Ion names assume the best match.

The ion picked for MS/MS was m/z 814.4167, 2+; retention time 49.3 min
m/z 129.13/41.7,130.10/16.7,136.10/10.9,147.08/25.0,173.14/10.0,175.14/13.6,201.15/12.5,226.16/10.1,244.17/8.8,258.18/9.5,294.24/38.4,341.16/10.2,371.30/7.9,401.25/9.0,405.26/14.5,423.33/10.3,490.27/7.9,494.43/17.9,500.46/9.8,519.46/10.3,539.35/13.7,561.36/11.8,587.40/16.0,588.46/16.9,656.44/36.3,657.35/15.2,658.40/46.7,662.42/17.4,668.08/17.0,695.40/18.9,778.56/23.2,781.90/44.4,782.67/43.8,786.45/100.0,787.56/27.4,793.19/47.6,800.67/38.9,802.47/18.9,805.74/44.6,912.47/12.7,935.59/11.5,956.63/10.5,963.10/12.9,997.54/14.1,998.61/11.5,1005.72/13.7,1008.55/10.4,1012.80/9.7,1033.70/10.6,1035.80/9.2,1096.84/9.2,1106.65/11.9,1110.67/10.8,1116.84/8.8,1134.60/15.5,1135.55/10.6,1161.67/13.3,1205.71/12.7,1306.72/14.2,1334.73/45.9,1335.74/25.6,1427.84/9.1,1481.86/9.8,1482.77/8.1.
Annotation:
| m/z | ion |
|---|---|
| 147.08 | y1 |
| 294.24 | y2 |
| 423.33 | y3 |
| 494.43 | y4 |
| 1110.67 | y9 |
| 1427.84 | y12 |
| 201.15 | b2 |
| 405.26 | b4 |
| 1033.70 | b9 |
| 1134.60 | b10 |
| 1205.71 | b11 |
| 1334.73 | b12 |
| 668.08 | b12++ |
| 1481.86 | b13 |
| 129.13 | y1-H2O |
| 500.46 | b5-H2O |
| 173.14 | a2 |
| 1106.65 | a10 |
| 1306.72 | a12 |
| 805.74 | parent-H2O++ |
| 1135.55 | b10 13C |
| 1335.74 | b12 13C |
| 1482.77 | b13 13C |
Call: VTFGLNRNMTAEFK
Assignment confidence: 99%
Chemical formula: C72H114N20O21S
Intensity explained: 35%
Bond coverage: 8 of 13
From protein: Ribosomal RNA processing protein 1 homolog B (RRP1B, Q14684)
Position in protein: 684-697

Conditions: The sample was prepared from Homo sapiens. The study asks which proteins associate with the CTP synthetase CTPS1. GFP-tagged CTPS1 or GFP alone was stably expressed in CTPS1-knockout HEK293T cells and pulled down with anti-GFP beads for interactor identification by LC-MS/MS, with four independent samples per bait. Sample details: strain: HEK293T; material: cells; extract: GFP-Trap immunoprecipitate, on-bead tryptic digest. Digestion of the proteins employed trypsin. Instrument and fragmentation method: Orbitrap Fusion, HCD. MS2 resolution: low (0.5 m/z tolerance).